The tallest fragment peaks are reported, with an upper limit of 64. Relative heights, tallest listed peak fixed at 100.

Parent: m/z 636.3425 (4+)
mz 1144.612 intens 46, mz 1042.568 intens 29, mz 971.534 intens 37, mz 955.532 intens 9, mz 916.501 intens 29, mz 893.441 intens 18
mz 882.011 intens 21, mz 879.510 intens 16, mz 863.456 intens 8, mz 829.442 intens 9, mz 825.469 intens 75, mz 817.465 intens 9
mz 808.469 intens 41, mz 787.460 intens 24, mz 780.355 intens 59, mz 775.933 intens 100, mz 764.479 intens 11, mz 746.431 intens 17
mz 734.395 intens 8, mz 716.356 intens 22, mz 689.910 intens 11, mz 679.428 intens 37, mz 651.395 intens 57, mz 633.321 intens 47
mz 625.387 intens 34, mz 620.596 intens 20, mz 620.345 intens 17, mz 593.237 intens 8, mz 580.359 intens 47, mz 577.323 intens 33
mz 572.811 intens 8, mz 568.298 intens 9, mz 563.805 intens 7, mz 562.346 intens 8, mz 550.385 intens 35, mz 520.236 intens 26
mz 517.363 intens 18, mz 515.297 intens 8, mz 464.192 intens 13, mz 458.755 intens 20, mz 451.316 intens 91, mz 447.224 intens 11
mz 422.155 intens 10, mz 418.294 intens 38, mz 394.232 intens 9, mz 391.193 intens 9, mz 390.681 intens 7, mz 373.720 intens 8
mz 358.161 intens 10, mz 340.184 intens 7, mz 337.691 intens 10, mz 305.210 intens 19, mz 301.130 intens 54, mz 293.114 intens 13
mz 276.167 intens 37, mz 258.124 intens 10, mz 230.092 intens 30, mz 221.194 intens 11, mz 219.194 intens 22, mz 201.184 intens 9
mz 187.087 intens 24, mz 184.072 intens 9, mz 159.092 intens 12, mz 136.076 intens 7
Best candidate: (+304.21)-IVNDAK(+304.21)EGDVIM(+15.99)LEN(+0.98)TR, 0.99
Mass error: -6.3 ppm | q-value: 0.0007 | Protein match: Phosphoglycerate kinase (PGK1, Q9M7P7) | Species: Phaeodactylum tricornutum | Order not shown by the fragments: N3-D4, G8-D9, T16-R17
Fragment ions: [(276.167, "y2"), (391.193, "y3"), (520.236, "y4"), (633.321, "y5"), (780.355, "y6"), (390.681, "y6++"), (893.441, "y7"), (447.224, "y7++"), (863.456, "y12++"), (418.294, "b1"), (517.363, "b2"), (746.431, "b4"), (817.465, "b5"), (625.387, "b6++"), (689.910, "b7++"), (775.933, "b9++"), (825.469, "b10++"), (882.011, "b11++"), (955.532, "b12++"), (716.356, "y6-CH4SO"), (829.442, "y7-CH4SO"), (620.345, "precursor-CH4SO++++"), (358.161, "int. LEN(+0.98)"), (734.395, "int. K(+304.21)EGD"), (305.210, "cleaved tag"), (620.596, "precursor-CH4SO++++ iso1")]

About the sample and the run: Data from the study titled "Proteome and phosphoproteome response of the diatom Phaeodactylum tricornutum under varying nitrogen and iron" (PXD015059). Organism: Phaeodactylum tricornutum. The sample: material: cells. Protein digestion was performed with trypsin. The peptides were measured on LTQ Orbitrap Velos.